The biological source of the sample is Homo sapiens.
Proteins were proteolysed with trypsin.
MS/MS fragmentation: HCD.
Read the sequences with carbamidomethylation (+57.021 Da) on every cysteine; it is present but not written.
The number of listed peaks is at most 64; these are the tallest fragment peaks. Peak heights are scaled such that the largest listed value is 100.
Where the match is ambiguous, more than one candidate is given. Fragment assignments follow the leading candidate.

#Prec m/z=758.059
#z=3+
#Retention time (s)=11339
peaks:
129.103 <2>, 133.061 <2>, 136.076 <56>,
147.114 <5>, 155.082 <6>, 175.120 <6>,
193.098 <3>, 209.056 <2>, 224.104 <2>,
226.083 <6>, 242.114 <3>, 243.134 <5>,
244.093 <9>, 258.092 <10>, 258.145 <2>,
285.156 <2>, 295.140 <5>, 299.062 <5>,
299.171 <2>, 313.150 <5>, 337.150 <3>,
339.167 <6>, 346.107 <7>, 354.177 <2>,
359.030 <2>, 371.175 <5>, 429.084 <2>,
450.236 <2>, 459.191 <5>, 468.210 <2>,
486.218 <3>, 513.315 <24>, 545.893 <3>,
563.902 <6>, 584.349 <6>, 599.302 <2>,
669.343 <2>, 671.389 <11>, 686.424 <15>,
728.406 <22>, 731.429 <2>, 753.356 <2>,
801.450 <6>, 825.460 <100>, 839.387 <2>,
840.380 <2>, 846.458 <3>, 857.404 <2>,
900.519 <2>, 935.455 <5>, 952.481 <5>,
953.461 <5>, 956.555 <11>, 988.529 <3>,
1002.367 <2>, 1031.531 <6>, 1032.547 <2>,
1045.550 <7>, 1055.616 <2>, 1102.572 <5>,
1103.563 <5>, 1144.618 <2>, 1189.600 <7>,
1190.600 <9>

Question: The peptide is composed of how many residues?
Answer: Residues: 22.

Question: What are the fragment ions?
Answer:
175.120: y1+
513.315: y4+
584.349: y5+
671.389: y6+
728.406: y7+
825.460: y8+
988.529: y9+
1045.550: y10+
1102.572: y11+
1189.600: y12+
244.093: b2+
486.218: b4+
599.302: b5+
857.404: b8+
226.083: b2-H2O+
339.167: b3-H2O+
468.210: b4-H2O+
753.356: b7-NH3+
839.387: b8-H2O+
840.380: b8-NH3+
952.481: b9-H2O+
953.461: b9-NH3+
155.082: internal PG
224.104: internal PGS-H2O
242.114: internal PGS
243.134: internal LE
258.145: internal GSI
285.156: internal LNG
313.150: internal PGSA
136.076: Y immonium
1190.600: y12+ M+1

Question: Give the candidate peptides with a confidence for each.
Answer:
1) ENLELNGSILSGGYPGSAPLQR - almost certain